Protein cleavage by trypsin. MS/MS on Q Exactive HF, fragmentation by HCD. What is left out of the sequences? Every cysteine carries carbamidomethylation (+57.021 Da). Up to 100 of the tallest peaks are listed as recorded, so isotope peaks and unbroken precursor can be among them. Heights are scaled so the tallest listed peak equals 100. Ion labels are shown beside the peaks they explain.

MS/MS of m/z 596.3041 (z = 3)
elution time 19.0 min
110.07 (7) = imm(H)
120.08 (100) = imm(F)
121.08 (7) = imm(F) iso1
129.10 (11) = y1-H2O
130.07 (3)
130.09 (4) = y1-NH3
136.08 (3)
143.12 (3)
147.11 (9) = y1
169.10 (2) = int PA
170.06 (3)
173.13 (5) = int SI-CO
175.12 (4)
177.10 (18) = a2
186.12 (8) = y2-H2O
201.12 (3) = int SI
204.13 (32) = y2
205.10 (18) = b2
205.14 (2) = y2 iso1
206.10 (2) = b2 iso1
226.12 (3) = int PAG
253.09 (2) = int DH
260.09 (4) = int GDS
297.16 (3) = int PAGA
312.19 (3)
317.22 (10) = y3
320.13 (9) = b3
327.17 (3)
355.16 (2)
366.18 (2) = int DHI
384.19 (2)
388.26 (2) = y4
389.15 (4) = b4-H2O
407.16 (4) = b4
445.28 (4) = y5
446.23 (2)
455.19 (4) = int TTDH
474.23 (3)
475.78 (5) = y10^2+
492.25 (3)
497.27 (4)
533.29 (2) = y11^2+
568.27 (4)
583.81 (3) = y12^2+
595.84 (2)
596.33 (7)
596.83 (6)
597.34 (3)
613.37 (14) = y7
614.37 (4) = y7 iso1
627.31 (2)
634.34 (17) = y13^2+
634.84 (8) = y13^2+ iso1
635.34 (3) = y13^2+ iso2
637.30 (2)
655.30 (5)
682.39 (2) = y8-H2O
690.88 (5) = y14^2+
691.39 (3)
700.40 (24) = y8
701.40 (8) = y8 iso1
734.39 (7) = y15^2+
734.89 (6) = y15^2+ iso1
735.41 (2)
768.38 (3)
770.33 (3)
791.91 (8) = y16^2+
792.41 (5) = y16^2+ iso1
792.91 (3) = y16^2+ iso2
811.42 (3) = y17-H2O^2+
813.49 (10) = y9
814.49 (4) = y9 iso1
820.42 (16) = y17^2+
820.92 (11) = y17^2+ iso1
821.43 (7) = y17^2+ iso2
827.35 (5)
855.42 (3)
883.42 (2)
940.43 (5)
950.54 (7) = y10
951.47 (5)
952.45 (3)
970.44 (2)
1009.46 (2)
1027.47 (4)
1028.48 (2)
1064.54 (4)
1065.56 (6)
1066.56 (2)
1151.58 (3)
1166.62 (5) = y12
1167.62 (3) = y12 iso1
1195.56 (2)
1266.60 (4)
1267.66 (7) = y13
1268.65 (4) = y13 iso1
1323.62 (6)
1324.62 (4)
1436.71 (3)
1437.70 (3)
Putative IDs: {"FGDSITTDHISPAGAIGK": "near certain, 99%"}
Mass error: +0.4 ppm; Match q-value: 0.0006; Order taken from the database: P12-A13